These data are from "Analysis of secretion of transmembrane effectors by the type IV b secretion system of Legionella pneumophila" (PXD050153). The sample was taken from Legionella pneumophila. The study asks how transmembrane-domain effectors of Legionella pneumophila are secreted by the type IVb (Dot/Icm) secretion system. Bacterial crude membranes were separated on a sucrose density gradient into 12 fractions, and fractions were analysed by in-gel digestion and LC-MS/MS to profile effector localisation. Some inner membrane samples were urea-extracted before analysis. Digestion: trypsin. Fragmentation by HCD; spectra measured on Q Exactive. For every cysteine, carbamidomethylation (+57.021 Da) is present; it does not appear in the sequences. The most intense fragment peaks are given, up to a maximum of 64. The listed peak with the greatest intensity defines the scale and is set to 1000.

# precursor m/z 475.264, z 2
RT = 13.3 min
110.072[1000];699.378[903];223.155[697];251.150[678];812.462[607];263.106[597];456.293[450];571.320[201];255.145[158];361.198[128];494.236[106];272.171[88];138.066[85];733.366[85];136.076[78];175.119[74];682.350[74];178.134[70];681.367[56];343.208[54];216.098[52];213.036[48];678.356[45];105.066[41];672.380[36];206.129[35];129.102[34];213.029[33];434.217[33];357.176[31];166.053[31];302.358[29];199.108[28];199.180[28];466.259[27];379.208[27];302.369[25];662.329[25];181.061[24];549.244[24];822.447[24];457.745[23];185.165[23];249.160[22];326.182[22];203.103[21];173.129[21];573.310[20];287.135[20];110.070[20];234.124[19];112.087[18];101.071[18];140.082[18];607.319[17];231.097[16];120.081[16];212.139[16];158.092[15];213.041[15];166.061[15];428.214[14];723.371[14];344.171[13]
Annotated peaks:
y1 +R	175.119
y2 +P	272.171
y3 +A	343.208
y4 +L	456.293
y5 +D	571.320
y6 +Q	699.378
y7 +L	812.462
b2 +HL	251.150
b3 +Q	379.208
b4 +D	494.236
b5 +L	607.319
b6 +A	678.356
y1-NH3	158.092
y2-NH3	255.145
y3-NH3	326.182
y6-H2O	681.367
y6-NH3	682.350
b3-H2O	361.198
a2	223.155
precursor-H2O 2+	466.259
internal-LQD	357.176
internal-QDLA	428.214
immonium Q	101.071
immonium H	110.072
immonium R-NH3	112.087
Match: HLQDLAPR, 99%
Molecular formula: C41H68N14O12; Theoretical neutral mass: 948.5141 Da; Bonds covered: 7 of 7; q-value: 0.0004